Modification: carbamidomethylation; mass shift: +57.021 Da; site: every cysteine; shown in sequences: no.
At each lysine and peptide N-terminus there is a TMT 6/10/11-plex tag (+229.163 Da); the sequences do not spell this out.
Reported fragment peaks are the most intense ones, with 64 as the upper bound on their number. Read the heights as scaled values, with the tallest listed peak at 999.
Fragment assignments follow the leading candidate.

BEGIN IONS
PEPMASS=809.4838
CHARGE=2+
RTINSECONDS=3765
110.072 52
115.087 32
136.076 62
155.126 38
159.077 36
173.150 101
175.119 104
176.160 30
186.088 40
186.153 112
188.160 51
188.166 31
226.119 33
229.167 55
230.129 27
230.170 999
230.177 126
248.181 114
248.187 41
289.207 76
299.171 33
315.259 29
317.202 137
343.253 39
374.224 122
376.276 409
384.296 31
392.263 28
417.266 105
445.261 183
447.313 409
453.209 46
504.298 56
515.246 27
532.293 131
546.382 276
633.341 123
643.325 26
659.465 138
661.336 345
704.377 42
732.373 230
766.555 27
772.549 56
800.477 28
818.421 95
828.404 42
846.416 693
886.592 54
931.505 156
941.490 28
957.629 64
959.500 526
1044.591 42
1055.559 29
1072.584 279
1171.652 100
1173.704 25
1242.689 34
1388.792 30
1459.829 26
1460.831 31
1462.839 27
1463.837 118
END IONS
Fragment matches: {"376.276": "y1 +K", "447.313": "y2 +A", "546.382": "y3 +V", "659.465": "y4 +I", "772.549": "y5 +L", "886.592": "y6 +N", "957.629": "y7 +A", "1173.704": "y9 +SE", "317.202": "b1 +S", "374.224": "b2 +G", "445.261": "b3 +A", "532.293": "b4 +S", "661.336": "b5 +E", "732.373": "b6 +A", "846.416": "b7 +N", "959.500": "b8 +L", "1072.584": "b9 +I", "1171.652": "b10 +V", "1242.689": "b11 +A", "643.325": "b5-18", "828.404": "b7-18", "941.490": "b8-18", "1055.559": "b9-17", "289.207": "a1", "417.266": "a3", "504.298": "a4", "633.341": "a5", "704.377": "a6", "818.421": "a7", "931.505": "a8", "1044.591": "a9", "800.477": "precursor-18(2+)", "159.077": "AS internal", "186.088": "AN internal", "299.171": "ANL internal", "230.170": "whole tag"}
Likeliest peptide: SGASEANLIVAK (0.99)
Formula: C65[13C]8H126N16[15N]2O22; Precursor error: +1.7 ppm; Bonds covered: 11 of 11; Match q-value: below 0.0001; Source protein: Proliferation marker protein Ki-67 (MKI67, P46013); Organism: Homo sapiens; Observed mass: 1616.953 Da

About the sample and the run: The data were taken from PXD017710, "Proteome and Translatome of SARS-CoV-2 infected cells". Organism of origin: Homo sapiens. The sample: run type: fraction series; material: cells; fraction: 4. Proteins were digested with trypsin. Instrument used: Q Exactive HF. Fragmentation used: HCD.